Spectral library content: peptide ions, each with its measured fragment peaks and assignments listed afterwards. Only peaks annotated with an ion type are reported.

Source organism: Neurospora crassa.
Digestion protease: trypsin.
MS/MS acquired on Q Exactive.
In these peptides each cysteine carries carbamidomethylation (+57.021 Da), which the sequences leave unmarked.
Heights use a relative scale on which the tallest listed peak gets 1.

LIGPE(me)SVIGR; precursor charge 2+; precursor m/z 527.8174
127.087:0.23 "GP-CO internal"; 143.118:0.08 "IG-CO internal"; 155.081:0.22 "GP internal"
171.113:0.18 "IG internal"; 175.119:0.25 "y1"; 187.108:0.46 "SV internal"
199.180:0.94 "a2"; 213.123:0.11 "PE(me)-CO internal"; 227.176:0.15 "b2"
232.140:0.10 "y2"; 241.117:0.06 "PE(me) internal"; 284.197:0.28 "b3"
298.140:0.10 "GPE(me) internal"; 345.225:0.16 "y3"; 386.223:0.11 "y7²⁺"
444.294:0.10 "y4"; 531.325:0.48 "y5"; 657.356:0.48 "y6-NH3"
674.384:0.29 "y6"; 771.436:0.18 "y7"; 811.426:0.07 "y8-NH3"
828.457:1.00 "y8"
Certainty: strong, 90%